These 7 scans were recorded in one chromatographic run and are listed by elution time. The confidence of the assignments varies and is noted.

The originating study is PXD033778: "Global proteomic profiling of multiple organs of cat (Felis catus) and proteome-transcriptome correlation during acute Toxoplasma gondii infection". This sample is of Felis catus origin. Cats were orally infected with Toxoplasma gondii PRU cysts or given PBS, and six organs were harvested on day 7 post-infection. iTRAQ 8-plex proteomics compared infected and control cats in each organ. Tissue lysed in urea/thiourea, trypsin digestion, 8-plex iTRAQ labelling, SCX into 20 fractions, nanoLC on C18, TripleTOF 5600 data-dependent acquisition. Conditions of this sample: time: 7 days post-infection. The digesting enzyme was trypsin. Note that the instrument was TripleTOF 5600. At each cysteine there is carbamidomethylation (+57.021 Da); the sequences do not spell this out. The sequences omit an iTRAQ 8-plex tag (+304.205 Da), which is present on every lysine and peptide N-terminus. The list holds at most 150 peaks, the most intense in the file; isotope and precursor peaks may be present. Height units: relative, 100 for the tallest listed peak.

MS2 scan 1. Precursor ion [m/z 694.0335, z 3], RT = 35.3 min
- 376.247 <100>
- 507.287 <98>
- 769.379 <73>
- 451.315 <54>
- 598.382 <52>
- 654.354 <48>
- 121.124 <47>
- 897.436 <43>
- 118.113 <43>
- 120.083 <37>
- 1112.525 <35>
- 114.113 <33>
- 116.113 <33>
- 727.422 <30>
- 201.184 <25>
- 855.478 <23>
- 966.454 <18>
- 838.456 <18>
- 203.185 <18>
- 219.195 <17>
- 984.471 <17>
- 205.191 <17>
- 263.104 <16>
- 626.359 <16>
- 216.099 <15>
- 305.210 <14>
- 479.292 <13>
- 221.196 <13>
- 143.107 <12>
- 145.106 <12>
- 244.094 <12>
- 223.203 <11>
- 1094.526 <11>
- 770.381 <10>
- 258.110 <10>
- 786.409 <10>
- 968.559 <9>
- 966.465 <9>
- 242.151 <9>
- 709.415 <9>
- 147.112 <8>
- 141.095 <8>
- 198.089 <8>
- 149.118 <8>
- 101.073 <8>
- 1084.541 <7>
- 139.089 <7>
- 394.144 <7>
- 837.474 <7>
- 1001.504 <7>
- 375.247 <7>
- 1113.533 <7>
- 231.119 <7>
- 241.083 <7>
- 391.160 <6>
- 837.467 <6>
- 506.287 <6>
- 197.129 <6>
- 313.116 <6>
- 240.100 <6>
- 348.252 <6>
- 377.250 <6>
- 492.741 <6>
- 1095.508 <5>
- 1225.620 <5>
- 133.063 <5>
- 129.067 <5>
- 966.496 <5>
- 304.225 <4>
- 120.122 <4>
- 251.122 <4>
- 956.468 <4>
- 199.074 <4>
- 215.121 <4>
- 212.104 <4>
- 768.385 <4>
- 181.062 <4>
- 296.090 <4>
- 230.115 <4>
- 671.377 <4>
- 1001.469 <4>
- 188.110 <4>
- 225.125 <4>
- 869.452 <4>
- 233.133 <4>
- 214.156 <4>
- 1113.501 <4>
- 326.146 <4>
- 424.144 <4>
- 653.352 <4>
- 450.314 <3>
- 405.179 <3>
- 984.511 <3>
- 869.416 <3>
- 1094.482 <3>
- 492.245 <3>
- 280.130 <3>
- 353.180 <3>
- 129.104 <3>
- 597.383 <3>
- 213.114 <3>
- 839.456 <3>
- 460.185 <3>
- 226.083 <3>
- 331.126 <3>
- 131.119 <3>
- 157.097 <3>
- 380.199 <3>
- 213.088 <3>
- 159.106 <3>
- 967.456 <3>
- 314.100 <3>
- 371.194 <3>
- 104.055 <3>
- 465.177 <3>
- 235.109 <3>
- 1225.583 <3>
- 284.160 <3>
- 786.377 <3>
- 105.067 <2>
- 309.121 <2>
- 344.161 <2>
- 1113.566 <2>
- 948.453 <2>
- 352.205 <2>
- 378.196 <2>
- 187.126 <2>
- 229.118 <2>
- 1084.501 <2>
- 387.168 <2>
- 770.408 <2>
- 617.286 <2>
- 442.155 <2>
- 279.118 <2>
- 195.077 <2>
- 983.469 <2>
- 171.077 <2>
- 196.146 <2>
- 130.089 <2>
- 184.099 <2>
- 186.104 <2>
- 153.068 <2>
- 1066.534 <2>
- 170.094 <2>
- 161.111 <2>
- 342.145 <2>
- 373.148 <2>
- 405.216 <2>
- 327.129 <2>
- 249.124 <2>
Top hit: none found

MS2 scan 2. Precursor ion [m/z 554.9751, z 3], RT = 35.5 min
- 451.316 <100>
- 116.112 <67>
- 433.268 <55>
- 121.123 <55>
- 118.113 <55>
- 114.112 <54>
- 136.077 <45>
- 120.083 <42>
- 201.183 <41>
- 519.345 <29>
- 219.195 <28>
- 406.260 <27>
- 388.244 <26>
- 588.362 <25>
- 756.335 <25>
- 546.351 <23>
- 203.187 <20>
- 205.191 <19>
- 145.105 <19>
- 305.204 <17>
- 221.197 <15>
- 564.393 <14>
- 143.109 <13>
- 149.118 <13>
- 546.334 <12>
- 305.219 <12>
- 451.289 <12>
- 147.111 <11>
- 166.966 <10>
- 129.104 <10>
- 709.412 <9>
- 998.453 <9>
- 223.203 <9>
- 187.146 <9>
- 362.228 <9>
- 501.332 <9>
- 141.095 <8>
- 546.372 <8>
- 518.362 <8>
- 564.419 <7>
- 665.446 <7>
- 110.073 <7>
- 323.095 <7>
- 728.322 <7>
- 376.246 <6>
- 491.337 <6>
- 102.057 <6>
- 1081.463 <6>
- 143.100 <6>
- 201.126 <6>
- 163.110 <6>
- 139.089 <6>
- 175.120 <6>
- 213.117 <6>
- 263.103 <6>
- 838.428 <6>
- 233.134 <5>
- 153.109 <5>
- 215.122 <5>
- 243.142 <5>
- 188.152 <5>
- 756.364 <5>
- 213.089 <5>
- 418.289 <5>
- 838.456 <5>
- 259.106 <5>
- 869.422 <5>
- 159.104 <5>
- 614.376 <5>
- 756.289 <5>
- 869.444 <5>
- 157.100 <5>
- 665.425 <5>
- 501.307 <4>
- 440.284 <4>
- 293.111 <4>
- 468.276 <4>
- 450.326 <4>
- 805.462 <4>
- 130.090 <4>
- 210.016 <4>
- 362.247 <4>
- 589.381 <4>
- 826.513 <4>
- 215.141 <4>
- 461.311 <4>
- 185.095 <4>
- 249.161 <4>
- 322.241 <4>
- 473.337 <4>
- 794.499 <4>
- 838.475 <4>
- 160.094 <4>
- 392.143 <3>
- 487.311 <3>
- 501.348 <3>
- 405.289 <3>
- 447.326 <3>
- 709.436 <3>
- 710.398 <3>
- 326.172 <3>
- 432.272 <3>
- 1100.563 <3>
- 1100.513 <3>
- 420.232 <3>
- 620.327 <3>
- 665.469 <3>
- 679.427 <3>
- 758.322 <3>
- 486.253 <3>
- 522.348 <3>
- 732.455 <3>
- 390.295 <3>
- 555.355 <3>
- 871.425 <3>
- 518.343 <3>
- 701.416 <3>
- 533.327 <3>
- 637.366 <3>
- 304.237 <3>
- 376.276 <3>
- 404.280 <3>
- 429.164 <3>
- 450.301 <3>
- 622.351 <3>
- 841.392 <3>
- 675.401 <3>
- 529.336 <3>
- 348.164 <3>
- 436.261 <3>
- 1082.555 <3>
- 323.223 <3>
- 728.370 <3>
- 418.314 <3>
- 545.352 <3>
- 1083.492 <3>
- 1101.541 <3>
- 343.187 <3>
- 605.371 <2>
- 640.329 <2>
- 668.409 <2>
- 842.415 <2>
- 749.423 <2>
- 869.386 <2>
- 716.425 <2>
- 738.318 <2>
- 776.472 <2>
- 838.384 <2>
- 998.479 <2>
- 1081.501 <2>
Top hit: no reliable match

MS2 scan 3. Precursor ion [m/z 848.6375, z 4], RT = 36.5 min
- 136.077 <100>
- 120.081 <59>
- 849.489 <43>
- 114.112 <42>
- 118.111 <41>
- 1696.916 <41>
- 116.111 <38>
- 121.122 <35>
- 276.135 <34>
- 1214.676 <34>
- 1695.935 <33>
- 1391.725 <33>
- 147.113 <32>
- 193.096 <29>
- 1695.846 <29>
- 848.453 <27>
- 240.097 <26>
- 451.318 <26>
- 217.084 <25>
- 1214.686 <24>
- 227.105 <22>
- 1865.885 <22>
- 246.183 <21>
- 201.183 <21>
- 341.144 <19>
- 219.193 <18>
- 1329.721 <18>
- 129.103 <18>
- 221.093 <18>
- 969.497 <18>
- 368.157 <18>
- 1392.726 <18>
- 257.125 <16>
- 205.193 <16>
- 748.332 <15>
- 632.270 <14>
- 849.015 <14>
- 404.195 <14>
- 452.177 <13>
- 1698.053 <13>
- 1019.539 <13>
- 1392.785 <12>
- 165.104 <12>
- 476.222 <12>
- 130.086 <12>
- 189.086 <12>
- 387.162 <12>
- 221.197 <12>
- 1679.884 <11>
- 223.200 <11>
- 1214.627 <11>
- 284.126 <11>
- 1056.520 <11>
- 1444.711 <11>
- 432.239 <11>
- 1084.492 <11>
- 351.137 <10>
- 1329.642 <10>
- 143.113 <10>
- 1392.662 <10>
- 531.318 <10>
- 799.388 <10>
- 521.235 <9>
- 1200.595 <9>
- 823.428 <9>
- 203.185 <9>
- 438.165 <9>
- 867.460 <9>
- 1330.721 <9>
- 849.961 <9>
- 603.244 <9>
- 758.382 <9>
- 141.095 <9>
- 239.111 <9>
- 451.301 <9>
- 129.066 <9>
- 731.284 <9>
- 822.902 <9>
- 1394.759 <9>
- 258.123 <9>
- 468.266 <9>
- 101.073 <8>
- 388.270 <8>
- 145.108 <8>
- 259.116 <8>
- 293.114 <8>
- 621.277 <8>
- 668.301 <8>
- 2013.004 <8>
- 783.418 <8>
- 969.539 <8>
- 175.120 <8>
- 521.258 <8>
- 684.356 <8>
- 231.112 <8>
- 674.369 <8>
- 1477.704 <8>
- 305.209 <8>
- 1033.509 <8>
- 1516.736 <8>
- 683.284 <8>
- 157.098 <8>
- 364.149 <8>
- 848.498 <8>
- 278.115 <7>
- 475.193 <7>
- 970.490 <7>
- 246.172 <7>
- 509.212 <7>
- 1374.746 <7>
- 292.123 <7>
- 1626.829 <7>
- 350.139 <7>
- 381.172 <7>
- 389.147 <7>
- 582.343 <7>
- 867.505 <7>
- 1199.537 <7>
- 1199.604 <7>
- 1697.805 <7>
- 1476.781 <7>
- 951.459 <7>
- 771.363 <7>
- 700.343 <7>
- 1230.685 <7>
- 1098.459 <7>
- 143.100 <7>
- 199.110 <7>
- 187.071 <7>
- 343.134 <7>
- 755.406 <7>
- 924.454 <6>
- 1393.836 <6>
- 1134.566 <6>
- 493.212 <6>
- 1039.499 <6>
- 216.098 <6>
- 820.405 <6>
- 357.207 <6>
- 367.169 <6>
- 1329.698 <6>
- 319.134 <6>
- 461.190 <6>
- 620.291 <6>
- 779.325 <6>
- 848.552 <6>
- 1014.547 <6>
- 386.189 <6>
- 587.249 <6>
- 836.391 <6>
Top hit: no confident match

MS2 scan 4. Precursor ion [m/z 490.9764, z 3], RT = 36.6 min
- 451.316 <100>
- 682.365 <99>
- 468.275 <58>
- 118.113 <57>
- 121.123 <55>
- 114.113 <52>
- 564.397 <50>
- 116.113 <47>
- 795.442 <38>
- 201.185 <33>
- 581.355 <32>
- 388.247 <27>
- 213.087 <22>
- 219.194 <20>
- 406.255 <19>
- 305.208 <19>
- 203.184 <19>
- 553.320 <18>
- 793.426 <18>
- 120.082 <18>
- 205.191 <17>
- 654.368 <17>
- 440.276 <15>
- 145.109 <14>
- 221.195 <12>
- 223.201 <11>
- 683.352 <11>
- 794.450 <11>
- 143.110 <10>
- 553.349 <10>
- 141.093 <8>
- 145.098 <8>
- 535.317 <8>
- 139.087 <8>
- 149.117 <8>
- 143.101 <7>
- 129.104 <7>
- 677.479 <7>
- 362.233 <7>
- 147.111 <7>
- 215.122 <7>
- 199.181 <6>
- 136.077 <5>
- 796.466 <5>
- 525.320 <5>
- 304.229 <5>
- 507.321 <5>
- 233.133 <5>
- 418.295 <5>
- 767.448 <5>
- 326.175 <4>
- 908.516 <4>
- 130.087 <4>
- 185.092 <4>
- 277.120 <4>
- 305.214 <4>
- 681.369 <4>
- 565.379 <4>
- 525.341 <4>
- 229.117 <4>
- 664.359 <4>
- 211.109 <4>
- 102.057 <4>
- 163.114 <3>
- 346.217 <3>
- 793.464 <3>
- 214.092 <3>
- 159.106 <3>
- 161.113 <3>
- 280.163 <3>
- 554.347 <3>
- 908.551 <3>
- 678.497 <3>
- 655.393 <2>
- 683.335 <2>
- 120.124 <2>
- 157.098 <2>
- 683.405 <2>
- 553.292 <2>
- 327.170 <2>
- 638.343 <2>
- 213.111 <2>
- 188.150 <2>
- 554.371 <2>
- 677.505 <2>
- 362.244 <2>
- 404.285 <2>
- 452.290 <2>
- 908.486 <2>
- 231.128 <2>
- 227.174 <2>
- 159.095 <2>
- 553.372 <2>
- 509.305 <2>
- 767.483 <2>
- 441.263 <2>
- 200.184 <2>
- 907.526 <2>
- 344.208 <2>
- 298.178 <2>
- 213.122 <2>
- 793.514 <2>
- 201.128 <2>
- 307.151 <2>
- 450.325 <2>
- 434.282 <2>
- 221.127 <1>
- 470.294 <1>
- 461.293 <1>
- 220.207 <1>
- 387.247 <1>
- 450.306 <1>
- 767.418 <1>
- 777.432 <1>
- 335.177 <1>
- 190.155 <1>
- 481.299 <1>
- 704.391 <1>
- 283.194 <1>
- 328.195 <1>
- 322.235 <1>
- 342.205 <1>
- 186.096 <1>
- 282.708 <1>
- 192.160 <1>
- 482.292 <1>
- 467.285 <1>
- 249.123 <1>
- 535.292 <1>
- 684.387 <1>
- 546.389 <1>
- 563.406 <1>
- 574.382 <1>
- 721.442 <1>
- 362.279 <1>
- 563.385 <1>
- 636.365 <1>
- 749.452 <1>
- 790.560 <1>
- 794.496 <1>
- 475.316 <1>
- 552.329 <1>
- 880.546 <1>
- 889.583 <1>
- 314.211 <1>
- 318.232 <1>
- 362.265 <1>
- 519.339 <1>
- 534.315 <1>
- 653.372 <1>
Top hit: GFERILK, 80%
Fragment assignments: reporter = 114.113; reporter = 116.113; reporter = 118.113; reporter = 121.123; y(2) 2+ = 282.708; intact tag = 305.214; b(1) = 362.233; y(1)-NH3 = 434.282; y(1) = 451.316; a(2) = 481.299; b(2) = 509.305; y(2)-H2O = 546.389; y(2) = 564.397; b(3) = 638.343; y(3) = 677.479; b(4)-NH3 = 777.432; b(4) = 794.450; b(5) = 907.526

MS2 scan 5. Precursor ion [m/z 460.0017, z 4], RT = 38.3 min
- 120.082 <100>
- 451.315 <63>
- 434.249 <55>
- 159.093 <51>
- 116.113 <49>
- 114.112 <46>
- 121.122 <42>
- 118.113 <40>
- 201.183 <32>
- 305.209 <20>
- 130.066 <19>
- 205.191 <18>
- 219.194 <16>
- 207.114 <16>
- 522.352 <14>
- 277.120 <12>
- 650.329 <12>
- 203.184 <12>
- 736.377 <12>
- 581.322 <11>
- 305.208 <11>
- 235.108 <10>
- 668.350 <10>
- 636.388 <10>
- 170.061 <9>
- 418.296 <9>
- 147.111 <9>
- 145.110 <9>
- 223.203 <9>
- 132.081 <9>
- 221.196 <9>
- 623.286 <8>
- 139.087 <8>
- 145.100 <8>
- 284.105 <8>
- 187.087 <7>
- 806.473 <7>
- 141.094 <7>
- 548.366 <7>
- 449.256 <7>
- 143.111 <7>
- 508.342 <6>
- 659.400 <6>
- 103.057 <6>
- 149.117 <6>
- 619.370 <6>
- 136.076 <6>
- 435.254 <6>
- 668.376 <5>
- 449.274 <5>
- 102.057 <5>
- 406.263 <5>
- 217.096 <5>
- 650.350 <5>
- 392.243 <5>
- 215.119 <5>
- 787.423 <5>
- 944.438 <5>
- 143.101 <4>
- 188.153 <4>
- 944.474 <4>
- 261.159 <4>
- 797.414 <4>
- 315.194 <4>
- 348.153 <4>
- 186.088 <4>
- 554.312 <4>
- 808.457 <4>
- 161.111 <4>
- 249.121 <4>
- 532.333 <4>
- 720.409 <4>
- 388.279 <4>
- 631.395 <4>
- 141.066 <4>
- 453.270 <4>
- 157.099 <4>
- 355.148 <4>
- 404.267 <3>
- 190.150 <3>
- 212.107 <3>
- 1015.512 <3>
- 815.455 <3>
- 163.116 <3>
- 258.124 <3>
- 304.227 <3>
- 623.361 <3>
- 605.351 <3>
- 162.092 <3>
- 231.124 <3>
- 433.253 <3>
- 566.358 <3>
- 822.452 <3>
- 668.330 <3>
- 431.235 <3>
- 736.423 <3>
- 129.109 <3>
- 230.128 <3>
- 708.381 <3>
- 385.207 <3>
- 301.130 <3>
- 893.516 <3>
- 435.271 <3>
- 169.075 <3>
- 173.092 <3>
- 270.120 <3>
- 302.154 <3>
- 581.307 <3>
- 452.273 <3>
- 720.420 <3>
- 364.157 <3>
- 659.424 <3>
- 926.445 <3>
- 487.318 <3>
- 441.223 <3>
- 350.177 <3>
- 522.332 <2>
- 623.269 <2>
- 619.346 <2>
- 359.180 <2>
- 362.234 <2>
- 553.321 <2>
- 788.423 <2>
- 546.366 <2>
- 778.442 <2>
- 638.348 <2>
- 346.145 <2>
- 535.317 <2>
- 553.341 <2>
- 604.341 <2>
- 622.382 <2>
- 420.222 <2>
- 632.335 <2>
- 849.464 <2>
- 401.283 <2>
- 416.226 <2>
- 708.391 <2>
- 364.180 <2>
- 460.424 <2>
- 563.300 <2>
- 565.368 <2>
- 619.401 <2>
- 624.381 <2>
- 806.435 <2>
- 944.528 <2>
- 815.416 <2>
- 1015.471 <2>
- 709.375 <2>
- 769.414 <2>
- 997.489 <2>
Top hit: no peptide assigned

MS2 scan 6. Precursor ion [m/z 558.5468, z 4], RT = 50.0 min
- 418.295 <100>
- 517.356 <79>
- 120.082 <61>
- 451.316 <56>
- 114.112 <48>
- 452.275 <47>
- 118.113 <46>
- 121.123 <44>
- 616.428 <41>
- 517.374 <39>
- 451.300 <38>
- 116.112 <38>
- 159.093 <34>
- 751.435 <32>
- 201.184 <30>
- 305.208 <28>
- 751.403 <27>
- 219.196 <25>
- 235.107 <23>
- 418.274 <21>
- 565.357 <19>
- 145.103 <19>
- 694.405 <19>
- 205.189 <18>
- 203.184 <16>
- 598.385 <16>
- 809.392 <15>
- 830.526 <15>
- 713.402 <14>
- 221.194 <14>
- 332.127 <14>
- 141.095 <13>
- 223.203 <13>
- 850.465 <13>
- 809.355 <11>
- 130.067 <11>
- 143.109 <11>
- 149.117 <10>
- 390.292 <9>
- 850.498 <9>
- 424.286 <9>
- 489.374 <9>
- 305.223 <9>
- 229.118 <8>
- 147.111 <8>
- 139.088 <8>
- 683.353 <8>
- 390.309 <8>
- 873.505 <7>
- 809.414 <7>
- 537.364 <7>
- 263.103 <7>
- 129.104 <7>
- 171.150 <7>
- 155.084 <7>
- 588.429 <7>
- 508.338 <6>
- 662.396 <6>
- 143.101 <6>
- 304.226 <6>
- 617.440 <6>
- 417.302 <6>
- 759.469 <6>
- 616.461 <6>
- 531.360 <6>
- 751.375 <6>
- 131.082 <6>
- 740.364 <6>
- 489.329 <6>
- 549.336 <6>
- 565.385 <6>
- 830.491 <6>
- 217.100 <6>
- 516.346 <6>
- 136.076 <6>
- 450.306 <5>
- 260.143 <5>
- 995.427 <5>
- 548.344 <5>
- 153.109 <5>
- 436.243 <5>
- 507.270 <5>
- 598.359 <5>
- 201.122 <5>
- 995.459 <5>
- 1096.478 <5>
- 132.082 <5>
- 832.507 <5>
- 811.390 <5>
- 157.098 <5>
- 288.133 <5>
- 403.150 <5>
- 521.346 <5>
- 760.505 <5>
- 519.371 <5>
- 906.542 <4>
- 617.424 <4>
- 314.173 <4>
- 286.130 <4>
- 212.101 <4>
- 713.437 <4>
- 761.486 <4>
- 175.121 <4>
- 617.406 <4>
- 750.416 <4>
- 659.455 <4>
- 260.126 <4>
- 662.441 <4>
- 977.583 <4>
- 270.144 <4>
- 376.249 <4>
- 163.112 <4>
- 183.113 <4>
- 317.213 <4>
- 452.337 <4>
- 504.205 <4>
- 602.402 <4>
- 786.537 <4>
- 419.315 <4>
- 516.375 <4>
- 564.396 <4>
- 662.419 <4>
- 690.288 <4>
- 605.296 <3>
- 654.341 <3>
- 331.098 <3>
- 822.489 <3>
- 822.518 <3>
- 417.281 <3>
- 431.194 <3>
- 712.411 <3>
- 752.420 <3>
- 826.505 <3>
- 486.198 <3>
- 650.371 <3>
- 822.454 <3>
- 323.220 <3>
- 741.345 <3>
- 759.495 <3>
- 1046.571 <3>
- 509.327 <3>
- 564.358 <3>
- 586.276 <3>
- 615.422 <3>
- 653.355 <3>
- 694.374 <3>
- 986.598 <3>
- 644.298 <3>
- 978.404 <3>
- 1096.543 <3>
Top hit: not identified

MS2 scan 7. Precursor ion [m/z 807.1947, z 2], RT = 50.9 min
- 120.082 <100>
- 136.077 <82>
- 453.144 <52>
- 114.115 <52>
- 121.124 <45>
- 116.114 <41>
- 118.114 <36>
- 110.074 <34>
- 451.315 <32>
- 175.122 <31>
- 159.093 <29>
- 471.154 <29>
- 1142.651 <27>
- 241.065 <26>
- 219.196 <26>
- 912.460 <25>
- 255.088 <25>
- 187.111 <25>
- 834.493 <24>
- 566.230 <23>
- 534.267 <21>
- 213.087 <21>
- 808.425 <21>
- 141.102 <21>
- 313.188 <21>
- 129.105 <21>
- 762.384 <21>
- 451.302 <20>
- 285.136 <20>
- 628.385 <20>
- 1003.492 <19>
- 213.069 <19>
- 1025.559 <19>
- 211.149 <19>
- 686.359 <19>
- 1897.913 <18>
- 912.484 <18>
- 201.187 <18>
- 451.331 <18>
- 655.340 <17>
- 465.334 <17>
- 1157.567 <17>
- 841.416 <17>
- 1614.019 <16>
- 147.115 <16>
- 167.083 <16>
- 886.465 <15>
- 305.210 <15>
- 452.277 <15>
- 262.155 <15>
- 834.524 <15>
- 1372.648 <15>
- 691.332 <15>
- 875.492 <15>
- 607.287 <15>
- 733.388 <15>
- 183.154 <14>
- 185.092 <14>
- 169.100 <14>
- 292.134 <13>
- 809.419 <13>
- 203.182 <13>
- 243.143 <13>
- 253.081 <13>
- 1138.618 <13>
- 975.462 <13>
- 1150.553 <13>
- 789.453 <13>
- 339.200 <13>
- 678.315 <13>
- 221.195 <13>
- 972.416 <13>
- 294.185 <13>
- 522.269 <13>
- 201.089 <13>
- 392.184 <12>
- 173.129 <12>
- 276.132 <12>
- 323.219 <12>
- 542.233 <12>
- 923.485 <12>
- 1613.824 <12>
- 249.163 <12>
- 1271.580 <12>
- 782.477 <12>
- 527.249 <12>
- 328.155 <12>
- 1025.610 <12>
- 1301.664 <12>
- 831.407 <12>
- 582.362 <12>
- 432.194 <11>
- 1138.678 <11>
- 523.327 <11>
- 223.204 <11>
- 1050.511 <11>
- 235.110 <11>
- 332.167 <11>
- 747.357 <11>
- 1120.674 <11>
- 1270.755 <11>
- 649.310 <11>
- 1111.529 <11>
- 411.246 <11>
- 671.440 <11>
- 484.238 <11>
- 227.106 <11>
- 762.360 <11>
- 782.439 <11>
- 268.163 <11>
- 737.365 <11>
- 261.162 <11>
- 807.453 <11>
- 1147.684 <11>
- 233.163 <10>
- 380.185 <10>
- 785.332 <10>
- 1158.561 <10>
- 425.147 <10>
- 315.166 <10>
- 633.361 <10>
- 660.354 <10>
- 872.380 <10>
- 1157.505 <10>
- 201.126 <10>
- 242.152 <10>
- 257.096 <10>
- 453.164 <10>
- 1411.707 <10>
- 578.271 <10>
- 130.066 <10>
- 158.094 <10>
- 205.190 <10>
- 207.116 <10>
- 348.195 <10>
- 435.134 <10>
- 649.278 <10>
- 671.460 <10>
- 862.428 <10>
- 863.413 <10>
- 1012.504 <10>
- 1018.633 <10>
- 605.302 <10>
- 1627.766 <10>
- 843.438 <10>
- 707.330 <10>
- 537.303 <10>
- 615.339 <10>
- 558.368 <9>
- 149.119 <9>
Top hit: not identified